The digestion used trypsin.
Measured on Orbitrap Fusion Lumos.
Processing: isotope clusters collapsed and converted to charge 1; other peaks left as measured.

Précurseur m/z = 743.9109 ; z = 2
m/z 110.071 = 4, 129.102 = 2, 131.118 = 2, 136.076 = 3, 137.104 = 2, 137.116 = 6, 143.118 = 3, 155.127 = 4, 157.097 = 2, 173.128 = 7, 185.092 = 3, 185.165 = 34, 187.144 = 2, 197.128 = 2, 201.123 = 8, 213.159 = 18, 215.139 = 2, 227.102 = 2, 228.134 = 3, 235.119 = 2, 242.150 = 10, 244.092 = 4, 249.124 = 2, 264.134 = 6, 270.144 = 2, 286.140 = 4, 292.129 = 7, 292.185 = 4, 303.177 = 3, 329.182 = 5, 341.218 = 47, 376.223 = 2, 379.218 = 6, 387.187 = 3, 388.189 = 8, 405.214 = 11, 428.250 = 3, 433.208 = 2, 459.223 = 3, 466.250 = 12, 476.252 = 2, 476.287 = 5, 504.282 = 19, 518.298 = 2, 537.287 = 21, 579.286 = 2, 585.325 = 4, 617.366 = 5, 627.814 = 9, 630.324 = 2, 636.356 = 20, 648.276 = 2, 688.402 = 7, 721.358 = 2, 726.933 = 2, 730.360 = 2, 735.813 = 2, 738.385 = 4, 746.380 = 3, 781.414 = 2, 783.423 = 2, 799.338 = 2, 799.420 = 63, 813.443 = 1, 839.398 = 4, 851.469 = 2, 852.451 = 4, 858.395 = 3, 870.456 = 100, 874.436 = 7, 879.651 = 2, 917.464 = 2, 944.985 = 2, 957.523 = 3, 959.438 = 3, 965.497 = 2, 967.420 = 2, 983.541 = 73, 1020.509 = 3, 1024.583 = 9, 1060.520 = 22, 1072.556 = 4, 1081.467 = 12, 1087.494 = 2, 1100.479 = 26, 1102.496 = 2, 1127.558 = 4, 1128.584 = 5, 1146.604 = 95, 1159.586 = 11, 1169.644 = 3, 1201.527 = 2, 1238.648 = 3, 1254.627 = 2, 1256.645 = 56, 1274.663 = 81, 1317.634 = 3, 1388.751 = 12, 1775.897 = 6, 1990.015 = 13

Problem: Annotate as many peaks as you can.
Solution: [(110.071, "imm H"), (136.076, "imm Y"), (137.116, "y1-H2O"), (155.127, "y1"), (185.165, "a2"), (213.159, "b2"), (242.150, "int. IQ"), (264.134, "int. QY-CO"), (292.129, "int. QY"), (292.185, "y2"), (341.218, "b3"), (379.218, "y3"), (405.214, "int. IQY"), (466.250, "y4"), (476.252, "int. QYLA"), (476.287, "a4"), (504.282, "b4"), (518.298, "int. IQYL"), (537.287, "y5"), (617.366, "b5"), (636.356, "y6"), (688.402, "b6"), (781.414, "y7-H2O"), (799.420, "y7"), (851.469, "b7"), (852.451, "y8-H2O"), (870.456, "y8"), (983.541, "y9"), (1128.584, "y10-H2O"), (1146.604, "y10"), (1256.645, "y11-H2O"), (1274.663, "y11")]

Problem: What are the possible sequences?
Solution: VIQYLAYVASSHK(+8) (99%)

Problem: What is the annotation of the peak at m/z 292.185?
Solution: Ion: y2. m/z: 292.185. Corresponds to the last 2 residues (HK), charge 1+.